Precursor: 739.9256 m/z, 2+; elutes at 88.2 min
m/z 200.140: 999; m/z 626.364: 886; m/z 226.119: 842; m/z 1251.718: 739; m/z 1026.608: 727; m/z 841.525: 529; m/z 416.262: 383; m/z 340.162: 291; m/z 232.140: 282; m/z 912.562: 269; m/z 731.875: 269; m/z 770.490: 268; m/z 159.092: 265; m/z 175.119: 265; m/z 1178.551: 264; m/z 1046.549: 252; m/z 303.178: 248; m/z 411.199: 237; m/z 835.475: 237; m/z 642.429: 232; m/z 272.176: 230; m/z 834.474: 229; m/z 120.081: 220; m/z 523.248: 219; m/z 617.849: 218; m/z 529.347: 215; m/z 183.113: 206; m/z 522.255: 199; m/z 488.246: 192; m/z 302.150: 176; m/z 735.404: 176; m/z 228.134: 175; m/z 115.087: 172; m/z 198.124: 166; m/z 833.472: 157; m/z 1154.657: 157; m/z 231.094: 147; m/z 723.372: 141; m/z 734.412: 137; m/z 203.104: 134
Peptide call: NLPQNAAQLILAGR
Est. probability: 99%
Other candidates: none close
Calculated mass: 1477.8365 Da | Mass error: +0.1 ppm | Share of listed intensity explained: 67% | Cleavages seen: 12 of 13 | Precursor neutral mass: 1477.837 Da | Order not shown by the fragments: N1-L2
Interpreted peaks: [(175.119, "y1"), (198.124, "PQ-CO internal"), (200.140, "a2"), (226.119, "PQ internal"), (228.134, "b2"), (232.140, "y2"), (303.178, "y3"), (340.162, "PQN internal"), (411.199, "PQNA internal"), (416.262, "y4"), (529.347, "y5"), (617.849, "y12-NH3(2+)"), (626.364, "y12(2+)"), (642.429, "y6"), (770.490, "y7"), (841.525, "y8"), (912.562, "y9"), (1026.608, "y10"), (1154.657, "y11"), (1251.718, "y12")]

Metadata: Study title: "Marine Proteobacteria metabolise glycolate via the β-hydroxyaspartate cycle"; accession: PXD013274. organism=Paracoccus denitrificans PD1222. Sample details: strain: PD1222; material: cells; time: mid-exponential phase; extract: SDS lysate, tryptic peptides (SP3). Cleavage enzyme: trypsin. These spectra were measured on Q Exactive.